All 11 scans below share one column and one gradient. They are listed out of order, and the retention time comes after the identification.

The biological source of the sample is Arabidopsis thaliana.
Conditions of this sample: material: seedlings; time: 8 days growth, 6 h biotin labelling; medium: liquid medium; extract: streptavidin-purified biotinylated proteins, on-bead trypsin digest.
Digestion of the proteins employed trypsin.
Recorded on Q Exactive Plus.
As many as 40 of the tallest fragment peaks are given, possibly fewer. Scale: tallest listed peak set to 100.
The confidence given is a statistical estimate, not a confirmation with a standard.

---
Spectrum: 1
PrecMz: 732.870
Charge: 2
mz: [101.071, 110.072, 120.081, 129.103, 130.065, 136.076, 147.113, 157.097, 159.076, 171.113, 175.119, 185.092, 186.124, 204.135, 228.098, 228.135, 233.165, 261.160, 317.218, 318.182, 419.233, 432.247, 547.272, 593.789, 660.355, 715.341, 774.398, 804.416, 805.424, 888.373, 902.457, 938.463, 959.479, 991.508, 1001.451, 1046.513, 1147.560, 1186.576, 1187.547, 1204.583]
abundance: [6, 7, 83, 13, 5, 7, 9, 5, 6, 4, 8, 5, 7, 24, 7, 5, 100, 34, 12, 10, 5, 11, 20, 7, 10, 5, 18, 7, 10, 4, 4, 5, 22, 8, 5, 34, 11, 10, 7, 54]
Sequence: FLGTSGQNIDDLGK
ID confidence: 0.99
Close rivals: none close
Peak annotations: 147.113 is y1, 204.135 is y2, 317.218 is y3, 432.247 is y4, 547.272 is y5, 660.355 is y6, 774.398 is y7, 902.457 is y8, 959.479 is y9, 1046.513 is y10, 1147.560 is y11, 1204.583 is y12, 261.160 is b2, 318.182 is b3, 419.233 is b4, 129.103 is y1-H2O, 186.124 is y2-H2O, 1186.576 is y12-H2O, 1187.547 is y12-NH3, 593.789 is y12-H2O++, 233.165 is a2, 159.076 is internal GT, 171.113 is internal LG, 228.135 is internal NI, 101.071 is Imm-Q, 120.081 is Imm-F
Elution time: 90.8 minutes

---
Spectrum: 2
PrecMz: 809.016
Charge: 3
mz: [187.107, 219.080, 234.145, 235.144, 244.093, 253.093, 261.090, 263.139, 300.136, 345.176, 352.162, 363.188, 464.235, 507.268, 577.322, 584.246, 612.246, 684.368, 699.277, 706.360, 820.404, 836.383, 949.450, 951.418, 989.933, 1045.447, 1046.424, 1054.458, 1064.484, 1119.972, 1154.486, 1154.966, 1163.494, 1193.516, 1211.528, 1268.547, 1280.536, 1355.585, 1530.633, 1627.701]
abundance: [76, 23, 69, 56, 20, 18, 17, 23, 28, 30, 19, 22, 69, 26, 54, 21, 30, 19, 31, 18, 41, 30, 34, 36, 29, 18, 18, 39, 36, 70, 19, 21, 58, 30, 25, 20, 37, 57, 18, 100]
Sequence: VSMEVDHPSYSEDENELTESK
ID confidence: 0.99
Close rivals: none close
Peak annotations: 234.145 is y2, 363.188 is y3, 464.235 is y4, 577.322 is y5, 706.360 is y6, 820.404 is y7, 949.450 is y8, 1064.484 is y9, 1193.516 is y10, 1280.536 is y11, 1530.633 is y13, 1627.701 is y14, 989.933 is y17++, 1054.458 is y18++, 1119.972 is y19++, 1163.494 is y20++, 187.107 is b2, 345.176 is y3-H2O, 1045.447 is y18-H2O++, 1154.486 is y20-H2O++, 1154.966 is y20-NH3++, 300.136 is b3-H2O, 219.080 is internal SM, 244.093 is internal EN, 253.093 is internal DH, 261.090 is internal ME, 352.162 is internal VDH
Looks chimeric with: YVSGPYDAEEGFQR [z=2] - 263.139 is b2, 507.268 is y4, 951.418 is y8, 1211.528 is y10, 1268.547 is y11, 1355.585 is y12
Elution time: 84.7 minutes

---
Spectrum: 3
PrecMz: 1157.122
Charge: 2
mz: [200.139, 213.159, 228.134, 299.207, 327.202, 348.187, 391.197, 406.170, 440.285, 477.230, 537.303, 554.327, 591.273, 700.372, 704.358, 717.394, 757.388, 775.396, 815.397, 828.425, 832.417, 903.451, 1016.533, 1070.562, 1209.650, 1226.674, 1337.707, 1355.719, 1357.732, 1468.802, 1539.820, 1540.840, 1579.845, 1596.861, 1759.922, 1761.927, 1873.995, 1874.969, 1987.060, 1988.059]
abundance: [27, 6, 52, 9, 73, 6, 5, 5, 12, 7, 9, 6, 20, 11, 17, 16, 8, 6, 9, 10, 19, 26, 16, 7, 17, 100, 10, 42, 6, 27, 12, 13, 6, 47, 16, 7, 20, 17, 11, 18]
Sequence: NLVLNYGALEPLLAQLNENSK
ID confidence: 0.99
Close rivals: none close
Peak annotations: 348.187 is y3, 477.230 is y4, 591.273 is y5, 704.358 is y6, 832.417 is y7, 903.451 is y8, 1016.533 is y9, 1226.674 is y11, 1355.719 is y12, 1468.802 is y13, 1539.820 is y14, 1596.861 is y15, 1759.922 is y16, 1987.060 is y18, 228.134 is b2, 327.202 is b3, 440.285 is b4, 554.327 is b5, 717.394 is b6, 815.397 is y7-NH3, 1209.650 is y11-NH3, 1337.707 is y12-H2O, 1579.845 is y15-NH3, 537.303 is b5-NH3, 700.372 is b6-NH3, 757.388 is b7-NH3, 828.425 is b8-NH3, 1070.562 is b10-NH3, 200.139 is a2, 299.207 is a3, 213.159 is internal LV, 391.197 is internal LNY, 406.170 is internal NYGA, 1988.059 is y18 13C
Elution time: 138.2 minutes

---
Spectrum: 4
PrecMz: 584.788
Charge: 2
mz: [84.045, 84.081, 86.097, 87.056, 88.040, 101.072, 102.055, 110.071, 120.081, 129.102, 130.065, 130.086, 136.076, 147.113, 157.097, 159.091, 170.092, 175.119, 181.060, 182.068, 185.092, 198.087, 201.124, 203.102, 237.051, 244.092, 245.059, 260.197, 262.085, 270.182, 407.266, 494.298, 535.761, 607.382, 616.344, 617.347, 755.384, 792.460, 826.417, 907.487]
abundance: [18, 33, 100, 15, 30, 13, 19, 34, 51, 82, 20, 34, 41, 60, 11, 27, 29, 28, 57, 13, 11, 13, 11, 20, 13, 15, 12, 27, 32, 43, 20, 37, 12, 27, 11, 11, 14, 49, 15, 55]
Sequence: NM(+15.99)DGQLSFLK
ID confidence: 0.99
Close rivals: none close
Peak annotations: 147.113 is y1, 260.197 is y2, 407.266 is y3, 494.298 is y4, 607.382 is y5, 792.460 is y7, 907.487 is y8, 262.085 is b2, 129.102 is y1-H2O, 130.086 is y1-NH3, 198.087 is b2-CH4SO, 245.059 is b2-NH3, 87.056 is a1, 201.124 is internal LS, 84.045 is Imm-Q-NH3, 84.081 is Imm-K-NH3, 86.097 is Imm-L/I, 88.040 is Imm-D, 101.072 is Imm-Q, 120.081 is Imm-F
Elution time: 85.4 minutes

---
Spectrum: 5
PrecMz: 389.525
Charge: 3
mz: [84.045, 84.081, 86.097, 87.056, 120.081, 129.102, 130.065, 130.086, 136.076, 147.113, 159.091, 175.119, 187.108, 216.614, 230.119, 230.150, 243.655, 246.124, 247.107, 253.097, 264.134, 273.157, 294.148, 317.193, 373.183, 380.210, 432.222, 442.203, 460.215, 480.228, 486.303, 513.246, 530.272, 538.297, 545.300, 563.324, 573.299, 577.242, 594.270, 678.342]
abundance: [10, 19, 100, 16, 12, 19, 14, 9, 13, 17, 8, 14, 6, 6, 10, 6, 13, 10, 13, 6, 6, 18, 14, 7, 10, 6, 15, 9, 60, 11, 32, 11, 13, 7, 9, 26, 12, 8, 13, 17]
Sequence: TRDSLNWM(+15.99)K
ID confidence: 0.99
Close rivals: none close
Peak annotations: 147.113 is y1, 294.148 is y2, 480.228 is y3, 594.270 is y4, 373.183 is b3, 460.215 is b4, 573.299 is b5, 129.102 is y1-H2O, 130.086 is y1-NH3, 230.150 is y2-CH4SO, 530.272 is y4-CH4SO, 577.242 is y4-NH3, 442.203 is b4-H2O, 432.222 is a4, 545.300 is a5, 84.081 is Imm-K-NH3, 86.097 is Imm-L/I, 87.056 is Imm-N, 159.091 is Imm-W
Elution time: 49.4 minutes

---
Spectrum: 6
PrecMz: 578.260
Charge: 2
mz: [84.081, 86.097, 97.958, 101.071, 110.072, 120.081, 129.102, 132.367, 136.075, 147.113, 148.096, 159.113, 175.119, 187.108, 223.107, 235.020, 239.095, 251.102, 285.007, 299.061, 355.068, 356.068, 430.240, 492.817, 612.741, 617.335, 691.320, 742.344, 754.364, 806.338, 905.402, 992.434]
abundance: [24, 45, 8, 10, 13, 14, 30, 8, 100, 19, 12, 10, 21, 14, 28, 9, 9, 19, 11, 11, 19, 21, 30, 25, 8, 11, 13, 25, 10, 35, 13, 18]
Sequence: YSVDM(+15.99)NPGTR
ID confidence: 0.99
Close rivals: none close
Peak annotations: 175.119 is y1, 430.240 is y4, 691.320 is y6, 806.338 is y7, 905.402 is y8, 992.434 is y9, 251.102 is b2, 742.344 is y7-CH4SO, 223.107 is a2, 159.113 is internal SV-CO, 187.108 is internal SV, 136.075 is Imm-Y
Elution time: 45.9 minutes

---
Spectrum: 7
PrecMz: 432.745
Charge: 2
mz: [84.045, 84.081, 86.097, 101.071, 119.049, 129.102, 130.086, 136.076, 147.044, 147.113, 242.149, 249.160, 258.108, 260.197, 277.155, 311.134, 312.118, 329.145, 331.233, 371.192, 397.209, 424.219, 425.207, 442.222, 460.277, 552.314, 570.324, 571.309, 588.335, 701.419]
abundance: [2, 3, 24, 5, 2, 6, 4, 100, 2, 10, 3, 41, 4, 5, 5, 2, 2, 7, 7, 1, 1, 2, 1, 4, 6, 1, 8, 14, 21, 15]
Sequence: YLQEALK
ID confidence: 0.99
Close rivals: none close
Peak annotations: 147.113 is y1, 260.197 is y2, 331.233 is y3, 460.277 is y4, 588.335 is y5, 701.419 is y6, 277.155 is b2, 129.102 is y1-H2O, 130.086 is y1-NH3, 570.324 is y5-H2O, 571.309 is y5-NH3, 249.160 is a2, 242.149 is internal LQ, 258.108 is internal QE, 311.134 is internal QEA-H2O, 329.145 is internal QEA, 371.192 is internal LQE, 84.045 is Imm-E-H2O, 84.081 is Imm-K-NH3, 86.097 is Imm-L/I, 101.071 is Imm-Q, 136.076 is Imm-Y
Elution time: 52.7 minutes

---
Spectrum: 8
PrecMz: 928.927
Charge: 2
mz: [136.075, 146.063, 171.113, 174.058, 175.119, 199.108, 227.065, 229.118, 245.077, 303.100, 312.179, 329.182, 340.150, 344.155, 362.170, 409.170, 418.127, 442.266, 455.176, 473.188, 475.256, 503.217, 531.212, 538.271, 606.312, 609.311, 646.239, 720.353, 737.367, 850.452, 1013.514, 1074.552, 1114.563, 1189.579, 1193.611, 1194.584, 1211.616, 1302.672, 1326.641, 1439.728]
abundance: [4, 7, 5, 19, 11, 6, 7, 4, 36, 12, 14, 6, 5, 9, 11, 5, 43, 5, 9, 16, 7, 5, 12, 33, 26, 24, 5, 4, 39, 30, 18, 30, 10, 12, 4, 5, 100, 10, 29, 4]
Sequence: (+42.01)-MEDLDPTYIQAPEHR
ID confidence: 0.99
Close rivals: none close
Peak annotations: 175.119 is y1, 312.179 is y2, 538.271 is y4, 609.311 is y5, 737.367 is y6, 850.452 is y7, 1013.514 is y8, 1114.563 is y9, 1211.616 is y10, 606.312 is y10++, 1326.641 is y11, 1439.728 is y12, 174.058 is b1, 303.100 is b2, 418.127 is b3, 531.212 is b4, 646.239 is b5, 1193.611 is y10-H2O, 1194.584 is y10-NH3, 146.063 is a1, 503.217 is a4, 171.113 is internal PT-CO, 199.108 is internal PT, 227.065 is internal ED-H2O, 229.118 is internal DL, 245.077 is internal ED, 362.170 is internal PTY, 473.188 is internal EDLD, 475.256 is internal PTYI, 136.075 is Imm-Y
Elution time: 115.0 minutes

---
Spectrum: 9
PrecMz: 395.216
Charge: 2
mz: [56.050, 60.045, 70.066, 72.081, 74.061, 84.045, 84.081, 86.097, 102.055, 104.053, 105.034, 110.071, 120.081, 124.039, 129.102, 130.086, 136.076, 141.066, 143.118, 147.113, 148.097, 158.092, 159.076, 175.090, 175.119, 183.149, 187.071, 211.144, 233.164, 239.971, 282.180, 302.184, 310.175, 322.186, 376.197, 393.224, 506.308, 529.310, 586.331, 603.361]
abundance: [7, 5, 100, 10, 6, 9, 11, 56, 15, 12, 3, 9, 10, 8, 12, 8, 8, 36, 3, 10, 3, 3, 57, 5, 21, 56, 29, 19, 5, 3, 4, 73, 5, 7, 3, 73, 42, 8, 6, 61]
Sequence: GEPIAFR
ID confidence: 0.99
Close rivals: none close
Peak annotations: 175.119 is y1, 322.186 is y2, 393.224 is y3, 506.308 is y4, 603.361 is y5, 302.184 is y5++, 187.071 is b2, 158.092 is y1-NH3, 376.197 is y3-NH3, 586.331 is y5-NH3, 159.076 is a2, 183.149 is internal PI-CO, 211.144 is internal PI, 282.180 is internal PIA, 70.066 is Imm-P, 84.045 is Imm-E-H2O, 86.097 is Imm-L/I, 102.055 is Imm-E, 120.081 is Imm-F
Elution time: 58.9 minutes

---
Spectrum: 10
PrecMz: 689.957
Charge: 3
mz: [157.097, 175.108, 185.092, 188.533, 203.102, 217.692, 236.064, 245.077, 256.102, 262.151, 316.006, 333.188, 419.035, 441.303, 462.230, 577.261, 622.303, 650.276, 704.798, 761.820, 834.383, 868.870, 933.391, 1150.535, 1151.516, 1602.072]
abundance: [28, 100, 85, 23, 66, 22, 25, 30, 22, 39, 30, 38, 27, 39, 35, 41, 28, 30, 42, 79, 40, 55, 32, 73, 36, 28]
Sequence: TTEDVNEENSDEKDEASR
ID confidence: 0.99
Close rivals: none close
Peak annotations: 262.151 is y2, 333.188 is y3, 462.230 is y4, 577.261 is y5, 834.383 is y7, 704.798 is y12++, 761.820 is y13++, 868.870 is y15++, 933.391 is y16++, 203.102 is b2, 185.092 is b2-H2O, 175.108 is a2, 245.077 is internal ED
Elution time: 35.4 minutes

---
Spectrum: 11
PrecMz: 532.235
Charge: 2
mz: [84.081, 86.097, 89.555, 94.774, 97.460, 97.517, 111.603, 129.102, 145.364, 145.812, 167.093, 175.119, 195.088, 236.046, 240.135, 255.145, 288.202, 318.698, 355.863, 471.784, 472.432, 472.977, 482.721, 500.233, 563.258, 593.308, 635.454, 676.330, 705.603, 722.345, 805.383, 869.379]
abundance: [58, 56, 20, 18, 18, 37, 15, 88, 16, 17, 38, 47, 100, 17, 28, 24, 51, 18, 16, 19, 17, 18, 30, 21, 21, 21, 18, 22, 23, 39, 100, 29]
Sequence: GHM(+15.99)EFSSPR
ID confidence: 0.99
Close rivals: none close
Peak annotations: 175.119 is y1, 593.308 is y5, 722.345 is y6, 869.379 is y7, 195.088 is b2, 255.145 is y2-NH3, 805.383 is y7-CH4SO, 167.093 is a2, 500.233 is precursor-CH4SO++
Elution time: 31.6 minutes